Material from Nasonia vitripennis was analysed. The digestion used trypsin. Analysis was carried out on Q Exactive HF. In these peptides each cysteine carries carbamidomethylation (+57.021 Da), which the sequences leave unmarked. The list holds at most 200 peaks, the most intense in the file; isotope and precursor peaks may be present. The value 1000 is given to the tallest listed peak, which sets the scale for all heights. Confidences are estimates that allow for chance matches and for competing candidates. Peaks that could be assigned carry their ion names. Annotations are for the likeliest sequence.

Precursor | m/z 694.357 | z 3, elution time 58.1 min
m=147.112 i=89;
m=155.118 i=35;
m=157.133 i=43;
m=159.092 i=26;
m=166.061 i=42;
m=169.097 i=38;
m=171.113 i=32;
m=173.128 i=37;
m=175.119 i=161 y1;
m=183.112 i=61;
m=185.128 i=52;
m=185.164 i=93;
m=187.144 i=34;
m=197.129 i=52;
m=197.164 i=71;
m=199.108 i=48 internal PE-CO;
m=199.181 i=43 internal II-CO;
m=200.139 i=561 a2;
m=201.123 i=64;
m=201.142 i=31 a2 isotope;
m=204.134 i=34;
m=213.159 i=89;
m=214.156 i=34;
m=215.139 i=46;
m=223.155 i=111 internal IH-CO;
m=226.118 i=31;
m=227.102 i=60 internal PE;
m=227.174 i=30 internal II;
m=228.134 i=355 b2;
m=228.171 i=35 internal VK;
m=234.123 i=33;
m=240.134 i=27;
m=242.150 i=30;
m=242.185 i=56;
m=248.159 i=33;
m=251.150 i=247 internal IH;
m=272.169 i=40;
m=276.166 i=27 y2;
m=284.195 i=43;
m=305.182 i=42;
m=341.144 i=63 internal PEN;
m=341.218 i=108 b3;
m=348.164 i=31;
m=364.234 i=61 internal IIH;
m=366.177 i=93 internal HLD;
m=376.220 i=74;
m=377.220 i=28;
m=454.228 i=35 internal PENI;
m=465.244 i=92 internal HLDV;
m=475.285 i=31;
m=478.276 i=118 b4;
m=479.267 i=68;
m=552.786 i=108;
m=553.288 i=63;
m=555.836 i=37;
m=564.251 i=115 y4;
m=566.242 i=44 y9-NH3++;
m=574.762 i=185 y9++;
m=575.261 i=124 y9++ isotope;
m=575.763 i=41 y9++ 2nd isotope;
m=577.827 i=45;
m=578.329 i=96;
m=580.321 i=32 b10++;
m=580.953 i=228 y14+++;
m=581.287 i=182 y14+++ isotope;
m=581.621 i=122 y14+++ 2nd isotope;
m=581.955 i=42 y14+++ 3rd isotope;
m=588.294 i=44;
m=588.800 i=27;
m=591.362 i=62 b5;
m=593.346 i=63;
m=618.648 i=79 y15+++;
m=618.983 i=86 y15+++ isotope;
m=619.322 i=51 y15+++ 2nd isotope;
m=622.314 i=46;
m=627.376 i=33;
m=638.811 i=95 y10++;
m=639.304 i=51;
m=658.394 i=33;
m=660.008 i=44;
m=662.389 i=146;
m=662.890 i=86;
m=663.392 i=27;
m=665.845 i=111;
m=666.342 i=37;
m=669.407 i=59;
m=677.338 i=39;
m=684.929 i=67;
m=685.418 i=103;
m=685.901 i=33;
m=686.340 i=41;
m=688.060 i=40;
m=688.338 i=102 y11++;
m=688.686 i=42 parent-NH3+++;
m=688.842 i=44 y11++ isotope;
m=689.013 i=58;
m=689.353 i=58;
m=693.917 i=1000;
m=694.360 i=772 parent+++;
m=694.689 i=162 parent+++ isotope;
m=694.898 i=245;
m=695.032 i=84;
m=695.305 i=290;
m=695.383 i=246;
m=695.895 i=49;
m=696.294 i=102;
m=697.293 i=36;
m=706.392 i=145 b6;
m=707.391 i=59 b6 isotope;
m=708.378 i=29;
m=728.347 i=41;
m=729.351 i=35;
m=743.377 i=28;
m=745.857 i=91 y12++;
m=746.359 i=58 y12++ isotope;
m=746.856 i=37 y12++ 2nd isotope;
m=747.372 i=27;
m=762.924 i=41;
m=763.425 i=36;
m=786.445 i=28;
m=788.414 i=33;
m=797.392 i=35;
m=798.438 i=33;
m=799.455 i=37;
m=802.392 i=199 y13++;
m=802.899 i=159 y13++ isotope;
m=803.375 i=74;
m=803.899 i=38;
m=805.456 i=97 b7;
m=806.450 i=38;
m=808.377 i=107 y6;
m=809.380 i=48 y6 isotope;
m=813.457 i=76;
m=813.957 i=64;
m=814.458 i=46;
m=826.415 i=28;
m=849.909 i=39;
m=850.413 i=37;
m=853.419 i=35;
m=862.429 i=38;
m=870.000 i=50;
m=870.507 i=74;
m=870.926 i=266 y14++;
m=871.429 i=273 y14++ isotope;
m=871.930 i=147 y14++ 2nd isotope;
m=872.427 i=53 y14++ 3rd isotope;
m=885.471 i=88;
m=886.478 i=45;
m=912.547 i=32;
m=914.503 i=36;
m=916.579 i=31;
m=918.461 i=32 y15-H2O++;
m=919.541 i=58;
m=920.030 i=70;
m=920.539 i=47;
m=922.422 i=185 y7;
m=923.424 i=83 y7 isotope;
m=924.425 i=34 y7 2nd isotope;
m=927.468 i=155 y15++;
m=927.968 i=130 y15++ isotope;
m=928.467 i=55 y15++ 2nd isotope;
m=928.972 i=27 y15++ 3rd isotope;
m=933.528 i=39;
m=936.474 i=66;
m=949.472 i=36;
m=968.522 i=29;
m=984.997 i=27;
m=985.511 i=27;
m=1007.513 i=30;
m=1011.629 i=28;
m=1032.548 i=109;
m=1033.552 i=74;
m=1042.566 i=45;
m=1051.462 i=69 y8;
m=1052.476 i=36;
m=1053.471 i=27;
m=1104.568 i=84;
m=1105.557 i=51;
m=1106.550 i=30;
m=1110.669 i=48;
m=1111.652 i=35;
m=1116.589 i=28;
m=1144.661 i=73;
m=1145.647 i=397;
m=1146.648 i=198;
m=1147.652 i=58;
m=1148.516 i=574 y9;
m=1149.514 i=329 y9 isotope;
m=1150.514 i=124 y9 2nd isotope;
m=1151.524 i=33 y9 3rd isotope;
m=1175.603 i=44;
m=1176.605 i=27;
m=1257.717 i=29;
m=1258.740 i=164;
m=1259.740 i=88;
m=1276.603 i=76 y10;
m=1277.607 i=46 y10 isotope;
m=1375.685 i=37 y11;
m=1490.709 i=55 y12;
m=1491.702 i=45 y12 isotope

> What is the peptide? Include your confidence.
NIIHLDVKPENIMCQTR, probability 0.98
Probably co-isolated: VIAPAGETAFNIGK [z=2] - y1 147.112, y2 204.134, b2 213.159, b3 284.195, y5 578.329, y9 936.474, y10 1007.513, y11 1104.568, y12 1175.603